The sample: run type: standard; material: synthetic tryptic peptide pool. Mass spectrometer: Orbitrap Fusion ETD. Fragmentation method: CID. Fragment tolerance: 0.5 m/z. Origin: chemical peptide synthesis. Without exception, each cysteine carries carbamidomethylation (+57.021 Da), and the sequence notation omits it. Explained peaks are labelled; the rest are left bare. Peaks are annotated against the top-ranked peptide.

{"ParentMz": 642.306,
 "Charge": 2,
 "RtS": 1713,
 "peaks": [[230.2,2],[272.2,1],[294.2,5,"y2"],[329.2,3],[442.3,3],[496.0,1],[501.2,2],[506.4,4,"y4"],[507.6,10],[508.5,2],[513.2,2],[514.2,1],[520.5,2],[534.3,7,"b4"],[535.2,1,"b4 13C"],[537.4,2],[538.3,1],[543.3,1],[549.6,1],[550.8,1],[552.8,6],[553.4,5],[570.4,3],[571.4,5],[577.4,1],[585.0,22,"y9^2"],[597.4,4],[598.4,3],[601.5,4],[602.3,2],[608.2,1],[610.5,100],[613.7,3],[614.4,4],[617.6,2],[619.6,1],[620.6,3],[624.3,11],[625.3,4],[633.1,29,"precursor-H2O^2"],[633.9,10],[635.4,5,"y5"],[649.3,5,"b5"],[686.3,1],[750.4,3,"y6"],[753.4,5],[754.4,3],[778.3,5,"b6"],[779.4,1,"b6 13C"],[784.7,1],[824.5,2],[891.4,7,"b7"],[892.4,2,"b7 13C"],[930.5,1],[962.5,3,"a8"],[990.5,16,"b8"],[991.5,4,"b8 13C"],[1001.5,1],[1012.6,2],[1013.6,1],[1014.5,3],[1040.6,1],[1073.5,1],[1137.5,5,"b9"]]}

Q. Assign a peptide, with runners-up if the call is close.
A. DRFDDELVM[Oxidation]K (99%)

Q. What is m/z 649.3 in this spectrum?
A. Peak at m/z 649.3, assigned b5: the first 5 residues (DRFDD), charge 1+.

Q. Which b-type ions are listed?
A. b4, b5, b6, b7, b8 and b9.

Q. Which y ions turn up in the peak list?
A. y2, y4, y5, y6 and y9.